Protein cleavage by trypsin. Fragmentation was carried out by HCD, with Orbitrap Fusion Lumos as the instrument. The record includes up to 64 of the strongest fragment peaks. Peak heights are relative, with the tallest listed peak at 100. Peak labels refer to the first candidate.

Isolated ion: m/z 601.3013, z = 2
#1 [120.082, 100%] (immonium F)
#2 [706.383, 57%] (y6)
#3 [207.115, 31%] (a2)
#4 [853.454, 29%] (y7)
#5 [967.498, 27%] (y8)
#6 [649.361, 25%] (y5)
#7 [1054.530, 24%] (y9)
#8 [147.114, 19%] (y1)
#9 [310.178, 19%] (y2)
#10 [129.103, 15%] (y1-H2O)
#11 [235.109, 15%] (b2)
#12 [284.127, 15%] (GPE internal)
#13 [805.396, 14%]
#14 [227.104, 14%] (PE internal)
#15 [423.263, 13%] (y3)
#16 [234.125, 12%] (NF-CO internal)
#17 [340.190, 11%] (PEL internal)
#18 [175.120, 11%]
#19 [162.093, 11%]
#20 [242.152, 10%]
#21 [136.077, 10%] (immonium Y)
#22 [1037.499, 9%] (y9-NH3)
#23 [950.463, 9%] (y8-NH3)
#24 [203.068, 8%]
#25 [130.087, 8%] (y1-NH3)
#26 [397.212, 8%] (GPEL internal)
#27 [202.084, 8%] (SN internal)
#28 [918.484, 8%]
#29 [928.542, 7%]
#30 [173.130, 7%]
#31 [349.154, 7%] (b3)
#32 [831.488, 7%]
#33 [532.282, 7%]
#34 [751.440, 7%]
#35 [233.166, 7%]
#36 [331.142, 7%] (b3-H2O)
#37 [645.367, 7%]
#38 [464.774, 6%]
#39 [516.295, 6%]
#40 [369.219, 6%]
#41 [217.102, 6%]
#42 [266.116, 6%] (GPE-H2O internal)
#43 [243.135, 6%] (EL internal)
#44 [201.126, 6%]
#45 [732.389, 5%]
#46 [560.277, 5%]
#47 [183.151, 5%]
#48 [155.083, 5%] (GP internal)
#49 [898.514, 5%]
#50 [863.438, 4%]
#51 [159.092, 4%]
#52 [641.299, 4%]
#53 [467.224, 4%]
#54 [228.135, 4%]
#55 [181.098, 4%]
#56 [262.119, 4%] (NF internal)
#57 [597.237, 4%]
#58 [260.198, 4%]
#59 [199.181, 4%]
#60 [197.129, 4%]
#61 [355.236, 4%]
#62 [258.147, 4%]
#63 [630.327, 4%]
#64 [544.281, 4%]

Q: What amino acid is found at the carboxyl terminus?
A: Lysine, symbol K.

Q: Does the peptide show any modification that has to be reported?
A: No, nothing to report.

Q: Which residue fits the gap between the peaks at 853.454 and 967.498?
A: Observed difference: 114.044. Matching residue: asparagine (N). Residue mass: 114.043.

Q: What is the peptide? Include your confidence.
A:
1. FSNFGPELYK - 99%

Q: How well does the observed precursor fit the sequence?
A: The deviation from the calculated m/z of 601.2980 is +5.4 ppm.

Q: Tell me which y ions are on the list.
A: y1, y2, y3, y5, y6, y7, y8 and y9.

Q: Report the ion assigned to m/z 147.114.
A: The identity of the m/z 147.114 peak is y1: the last residue (K), charge 1+.

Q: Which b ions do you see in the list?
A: b2 and b3.